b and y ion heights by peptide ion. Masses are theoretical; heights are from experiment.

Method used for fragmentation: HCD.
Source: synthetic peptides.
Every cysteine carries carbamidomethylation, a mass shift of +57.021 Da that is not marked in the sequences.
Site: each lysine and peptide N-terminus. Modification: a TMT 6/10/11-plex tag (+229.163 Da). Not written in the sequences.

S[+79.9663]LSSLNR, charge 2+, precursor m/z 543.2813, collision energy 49
[175.119] 999 (y1)
[289.162] 120 (y2)
[397.169] 100 (b1)
[402.246] 70 (y3)
[489.278] 90 (y4)
[576.310] 170 (y5)
[689.394] 90 (y6)

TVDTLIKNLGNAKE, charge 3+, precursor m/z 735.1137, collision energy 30
[545.313] 999 (b3)
[615.397] 500 (b7++)
[672.419] 500 (b8++)
[830.014] 500 (y11++)

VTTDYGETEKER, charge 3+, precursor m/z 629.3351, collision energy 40
[175.119] 500 (y1)
[304.162] 40 (y2)
[329.239] 330 (b1)
[331.213] 140 (y3++)
[395.735] 20 (y4++)
[430.286] 130 (b2)
[446.258] 220 (y5++)
[510.780] 20 (y6++)
[531.334] 80 (b3)
[539.291] 50 (y7++)
[620.822] 689 (y8++)
[646.361] 999 (b4)
[661.419] 50 (y3)
[678.336] 60 (y9++)
[728.859] 80 (y10++)
[779.383] 270 (y11++)
[790.462] 30 (y4)
[791.922] 40 (b10++)
[809.424] 110 (b5)
[856.443] 140 (b11++)
[866.446] 410 (b6)
[891.510] 90 (y5)
[995.488] 110 (b7)
[1020.552] 30 (y6)
[1077.574] 150 (y7)
[1096.536] 30 (b8)
[1225.579] 40 (b9)
[1240.637] 100 (y8)
[1355.664] 70 (y9)
[1456.712] 40 (y10)
[1557.759] 70 (y11)

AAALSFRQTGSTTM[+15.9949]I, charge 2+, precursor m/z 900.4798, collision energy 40
[132.102] 40 (y1)
[279.137] 90 (y2)
[301.207] 809 (b1)
[372.244] 729 (b2)
[443.282] 999 (b3)
[473.787] 220 (b7++)
[537.817] 50 (b8++)
[556.366] 509 (b4)
[588.340] 60 (b9++)
[616.851] 70 (b10++)
[643.398] 460 (b5)
[660.367] 90 (b11++)
[710.891] 150 (b12++)
[761.415] 200 (b13++)
[790.466] 240 (b6)

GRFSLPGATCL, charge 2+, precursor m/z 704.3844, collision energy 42
[132.102] 146 (y1)
[287.192] 67 (b1)
[292.133] 959 (y2)
[393.180] 133 (y3)
[395.742] 226 (b5++)
[443.293] 226 (b2)
[444.269] 293 (b6++)
[472.779] 999 (b7++)
[508.298] 599 (b8++)
[558.822] 240 (b9++)
[590.361] 67 (b3)
[618.292] 426 (y6)
[638.837] 133 (b10++)
[677.393] 320 (b4)
[790.477] 373 (b5)
[887.530] 53 (b6)
[944.552] 400 (b7)
[1015.589] 200 (b8)
[1116.636] 67 (b9)

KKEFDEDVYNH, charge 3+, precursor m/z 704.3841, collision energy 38
[156.077] 699 (y1)
[270.120] 130 (y2)
[433.183] 30 (y3)
[472.847] 20 (b2++)
[532.251] 10 (y4)
[537.368] 60 (b3++)
[587.428] 40 (b1)
[610.902] 10 (b4++)
[668.416] 290 (b5++)
[732.937] 60 (b6++)
[790.450] 999 (b7++)
[839.985] 120 (b8++)
[921.516] 40 (b9++)
[978.538] 60 (b10++)

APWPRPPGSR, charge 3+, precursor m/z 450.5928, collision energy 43
[175.119] 370 (y1)
[208.616] 40 (y4++)
[257.143] 140 (y5++)
[262.151] 20 (y2)
[301.207] 999 (b1)
[319.172] 50 (y3)
[383.720] 110 (y7++)
[398.260] 220 (b2)
[416.225] 300 (y4)
[419.250] 100 (b5++)
[467.777] 10 (b6++)
[476.759] 30 (y8++)
[513.278] 599 (y5)
[525.286] 210 (y9++)
[544.814] 30 (b8++)
[584.339] 280 (b3)
[588.330] 40 (b9++)
[681.392] 10 (b4)
[766.432] 20 (y7)

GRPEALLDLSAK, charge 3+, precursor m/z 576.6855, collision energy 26
[335.198] 40 (b4++)
[376.276] 80 (y1)
[427.258] 40 (b6++)
[447.313] 100 (y2)
[483.800] 100 (b7++)
[534.345] 220 (y3)
[541.314] 999 (b8++)
[597.856] 220 (b9++)
[641.372] 100 (b10++)
[647.429] 400 (y4)
[676.890] 40 (b11++)
[762.456] 80 (y5)
[875.540] 20 (y6)
[1059.661] 20 (y8)
[1081.620] 20 (b8)

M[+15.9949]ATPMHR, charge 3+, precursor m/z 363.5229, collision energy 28
[156.593] 30 (y2++)
[175.119] 240 (y1)
[270.639] 320 (y4++)
[312.178] 320 (y2)
[377.206] 470 (b1)
[443.218] 370 (y3)
[448.243] 430 (b2)
[540.271] 999 (y4)
[549.290] 120 (b3)
[641.319] 10 (y5)

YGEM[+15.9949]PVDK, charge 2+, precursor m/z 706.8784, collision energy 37
[344.216] 10 (y4++)
[376.276] 999 (y1)
[393.234] 290 (b1)
[450.255] 120 (b2)
[491.303] 200 (y2)
[579.298] 569 (b3)
[590.371] 40 (y3)
[687.424] 569 (y4)
[726.333] 110 (b4)
[834.459] 30 (y5)
[922.454] 20 (b6)
[963.502] 10 (y6)
[1020.523] 30 (y7)
[1037.481] 70 (b7)

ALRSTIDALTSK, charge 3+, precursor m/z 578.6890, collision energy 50
[285.700] 200 (b3++)
[301.207] 649 (b1)
[329.216] 40 (b4++)
[376.276] 410 (y1)
[379.740] 70 (b5++)
[414.291] 460 (b2)
[436.282] 50 (b6++)
[463.308] 490 (y2)
[493.795] 999 (b7++)
[529.314] 80 (b8++)
[564.355] 440 (y3)
[570.393] 60 (b3)
[657.424] 20 (b4)
[677.440] 90 (y4)
[748.477] 100 (y5)
[758.472] 100 (b5)
[863.504] 60 (y6)
[871.556] 50 (b6)
[986.583] 589 (b7)
[1057.620] 80 (b8)

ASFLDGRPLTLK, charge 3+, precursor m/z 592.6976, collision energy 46
[301.207] 569 (b1)
[376.276] 919 (y1)
[388.239] 849 (b2)
[400.776] 40 (y5++)
[478.826] 20 (y6++)
[488.774] 110 (b7++)
[489.360] 529 (y2)
[535.308] 999 (b3)
[590.407] 799 (y3)
[593.843] 20 (b9++)
[621.393] 60 (y9++)
[648.392] 430 (b4)
[703.492] 280 (y4)
[738.443] 50 (y11++)
[763.419] 879 (b5)
[800.544] 679 (y5)
[820.440] 180 (b6)
[1013.667] 20 (y7)